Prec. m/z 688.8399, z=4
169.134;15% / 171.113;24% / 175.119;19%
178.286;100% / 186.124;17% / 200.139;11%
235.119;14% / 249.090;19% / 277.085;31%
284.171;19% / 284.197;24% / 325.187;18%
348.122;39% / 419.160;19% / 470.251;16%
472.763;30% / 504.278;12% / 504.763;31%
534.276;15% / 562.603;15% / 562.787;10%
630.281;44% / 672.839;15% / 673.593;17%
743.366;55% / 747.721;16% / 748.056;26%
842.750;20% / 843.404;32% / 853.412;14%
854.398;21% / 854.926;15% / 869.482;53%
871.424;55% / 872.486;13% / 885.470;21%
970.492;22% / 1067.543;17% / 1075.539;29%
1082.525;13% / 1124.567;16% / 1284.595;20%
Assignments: internal-GK = 186.124; a2 = 249.090; b2 = 277.085; y2 = 284.171; internal-PNL = 325.187; b3 = 348.122; b4 = 419.160; y3 = 470.251; y8++ = 534.276; b16+++ = 562.603; y9++ = 562.787; y4 = 630.281; precursor-CH4SO++++ = 672.839; y5 = 743.366; b16++ = 843.404; y6-NH3 = 854.398; y6 = 871.424; y7 = 970.492; y8 = 1067.543; y9 = 1124.567; y10 = 1284.595
Top hit: M[Oxidation]EAAGKPTDKPNLVC[Carbamidomethyl]GPVQIC[Carbamidomethyl]WHK
Reliability: confident, 99%
Alternatives: -
PTMs: oxidation on M1, carbamidomethylation on C15 and carbamidomethylation on C21 | Calculated mass: 2751.3295 Da | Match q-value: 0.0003 | Order not fixed by the main ion series: M1-E2, G5-V14, H23-K24

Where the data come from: Sample origin: Escherichia coli. Experimental condition: run type: fraction series; strain: K12; material: affinity pull-down eluate from cell lysate; genotype: SPA-tagged nusG; treatment: anti-FLAG pull-down, bait NusG; extract: sulfo-SDA crosslinked tryptic peptides, peptide size exclusion fraction; fraction: SEC fraction 07. Enzyme used for proteolysis: trypsin. Data were collected on Orbitrap Fusion Lumos.